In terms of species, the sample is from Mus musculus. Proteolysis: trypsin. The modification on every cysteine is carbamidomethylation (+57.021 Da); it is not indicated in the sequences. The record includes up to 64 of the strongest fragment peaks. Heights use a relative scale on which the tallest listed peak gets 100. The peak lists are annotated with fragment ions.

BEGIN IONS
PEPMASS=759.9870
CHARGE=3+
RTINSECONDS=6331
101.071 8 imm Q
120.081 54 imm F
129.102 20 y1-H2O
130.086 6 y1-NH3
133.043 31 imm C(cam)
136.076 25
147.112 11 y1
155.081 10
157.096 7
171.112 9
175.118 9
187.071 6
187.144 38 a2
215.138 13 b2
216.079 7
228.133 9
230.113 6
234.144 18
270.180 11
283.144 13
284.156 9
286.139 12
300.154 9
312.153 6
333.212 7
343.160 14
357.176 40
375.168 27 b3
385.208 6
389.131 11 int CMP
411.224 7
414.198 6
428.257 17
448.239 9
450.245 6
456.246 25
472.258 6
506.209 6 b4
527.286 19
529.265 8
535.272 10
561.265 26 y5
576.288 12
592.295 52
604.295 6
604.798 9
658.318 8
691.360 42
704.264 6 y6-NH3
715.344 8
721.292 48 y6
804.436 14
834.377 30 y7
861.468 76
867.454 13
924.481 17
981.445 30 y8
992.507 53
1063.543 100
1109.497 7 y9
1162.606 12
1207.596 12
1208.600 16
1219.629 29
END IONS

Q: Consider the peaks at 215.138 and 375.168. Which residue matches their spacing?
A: With a residue mass of 160.031, cysteine (C) with carbamidomethylation matches the gap of 160.030.

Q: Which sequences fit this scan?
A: TLCMPMCSSTQFLCGNNEK
Reliability: almost certain, 99%
Probable co-eluting peptide: ADIGVAMGIVGSDVSK, 2+, precursor 759.90. Ions: b2 187.071, y2 234.144, b3 300.154, y3 333.212, b4 357.176, y4 448.239, b5 456.246, y5 535.272, y6 592.295, b7 658.318, y7 691.360, b8 715.344, y9 861.468, y10 992.507, y11 1063.543, y12 1162.606, y13 1219.629